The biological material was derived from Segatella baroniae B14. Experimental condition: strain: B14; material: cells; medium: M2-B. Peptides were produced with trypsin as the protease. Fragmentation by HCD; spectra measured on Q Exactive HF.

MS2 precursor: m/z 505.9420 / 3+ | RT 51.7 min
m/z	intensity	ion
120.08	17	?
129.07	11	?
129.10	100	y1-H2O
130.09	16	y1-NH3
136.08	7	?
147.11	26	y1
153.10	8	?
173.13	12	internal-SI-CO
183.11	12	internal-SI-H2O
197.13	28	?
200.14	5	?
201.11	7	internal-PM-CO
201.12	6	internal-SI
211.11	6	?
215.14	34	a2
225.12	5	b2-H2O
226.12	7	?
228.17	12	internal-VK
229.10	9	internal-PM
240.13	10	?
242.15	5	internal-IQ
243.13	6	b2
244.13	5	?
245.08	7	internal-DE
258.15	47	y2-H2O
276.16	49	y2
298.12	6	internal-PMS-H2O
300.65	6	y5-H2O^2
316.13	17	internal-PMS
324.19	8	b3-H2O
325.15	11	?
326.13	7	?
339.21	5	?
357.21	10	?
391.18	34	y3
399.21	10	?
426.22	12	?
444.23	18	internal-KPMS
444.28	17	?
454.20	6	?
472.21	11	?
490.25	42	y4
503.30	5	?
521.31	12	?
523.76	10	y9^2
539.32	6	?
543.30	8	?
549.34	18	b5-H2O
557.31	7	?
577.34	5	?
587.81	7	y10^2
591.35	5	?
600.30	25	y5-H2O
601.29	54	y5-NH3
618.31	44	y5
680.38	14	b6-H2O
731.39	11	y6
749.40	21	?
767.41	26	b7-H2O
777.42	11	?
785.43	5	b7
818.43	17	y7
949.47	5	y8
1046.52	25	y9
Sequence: EIVKPMSIQVDEK
Est. probability: 99%
Competing matches: none in contention
PTMs: none
Chemical formula: C66H114N16O22S
Theoretical neutral mass: 1514.8014 Da
Precursor mass error: +1.8 ppm
Bond coverage: 11 of 12
Protein: Beta-galactosidase (PBR_1723, D8DW02)
Residues: 588-600
Taxon: Segatella baroniae
Residues whose order the peaks leave open: E1-I2